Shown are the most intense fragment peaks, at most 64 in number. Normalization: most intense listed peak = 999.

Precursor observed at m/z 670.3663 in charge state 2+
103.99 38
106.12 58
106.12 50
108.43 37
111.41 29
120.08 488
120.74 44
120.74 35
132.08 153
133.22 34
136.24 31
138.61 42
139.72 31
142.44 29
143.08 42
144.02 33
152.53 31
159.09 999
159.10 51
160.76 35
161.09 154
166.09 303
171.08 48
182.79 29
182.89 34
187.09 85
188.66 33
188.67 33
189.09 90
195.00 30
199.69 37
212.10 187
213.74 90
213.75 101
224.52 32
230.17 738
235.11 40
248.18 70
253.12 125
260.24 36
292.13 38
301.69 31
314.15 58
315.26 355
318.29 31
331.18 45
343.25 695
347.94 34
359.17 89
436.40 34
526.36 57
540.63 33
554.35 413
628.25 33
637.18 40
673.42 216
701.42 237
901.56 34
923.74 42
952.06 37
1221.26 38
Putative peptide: [TMT6plex]-IPNFWVTSF - high, 95%
Modified residues: a TMT 6/10/11-plex tag on the N-terminus | Molecular formula: C64[13C]4H95N12[15N]O15 | Theoretical neutral mass: 1338.7175 Da | Error: +0.4 ppm | Explained intensity: 73% | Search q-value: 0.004 | Species: Drosophila melanogaster | Residues whose order the peaks leave open: P2-N3, W5-T7
Fragment annotation: 120.08 is imm(F), 159.09 is imm(W), 161.09 is int TS-CO, 166.09 is y1, 171.08 is int TS-H2O, 189.09 is int TS, 212.10 is int PN, 230.17 is tag ion, 235.11 is y2-H2O, 253.12 is y2, 315.26 is a1, 343.25 is b1, 359.17 is int PNF, 526.36 is a3, 554.35 is b3, 673.42 is a4, 701.42 is b4

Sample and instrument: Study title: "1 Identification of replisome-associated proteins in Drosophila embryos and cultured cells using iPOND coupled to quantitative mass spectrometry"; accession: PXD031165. Origin (species): Drosophila melanogaster. Sample conditions: material: whole embryos; time: 3-5 h after egg laying (post-MZT); extract: iPOND streptavidin pull-down of EdU-labelled nascent chromatin; multiplexed conditions: EdU pulse and thymidine chase replicates. Digestion protease: trypsin. Ions fragmented via HCD.